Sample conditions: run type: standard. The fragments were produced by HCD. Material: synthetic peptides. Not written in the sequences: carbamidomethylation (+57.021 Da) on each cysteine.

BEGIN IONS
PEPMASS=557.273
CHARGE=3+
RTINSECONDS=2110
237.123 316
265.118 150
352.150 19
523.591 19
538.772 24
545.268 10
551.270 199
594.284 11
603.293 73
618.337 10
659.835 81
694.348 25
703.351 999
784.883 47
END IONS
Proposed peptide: TYSLEEESIWKER (0.99)
PTMs: none
Elemental formula: C74H112N18O26
Calculated monoisotopic mass: 1668.7995 Da
Explained intensity: 99%
Backbone bonds with an ion: 6 of 12
Measured neutral mass: 1668.797 Da
Explained peaks: 237.123 (a2+) | 265.118 (b2+) | 352.150 (b3+) | 523.591 (y12+++) | 538.772 (y8++) | 551.270 (prec-H2O+++) | 603.293 (y9++) | 618.337 (y4+) | 659.835 (y10++) | 694.348 (y11-H2O++) | 703.351 (y11++) | 784.883 (y12++)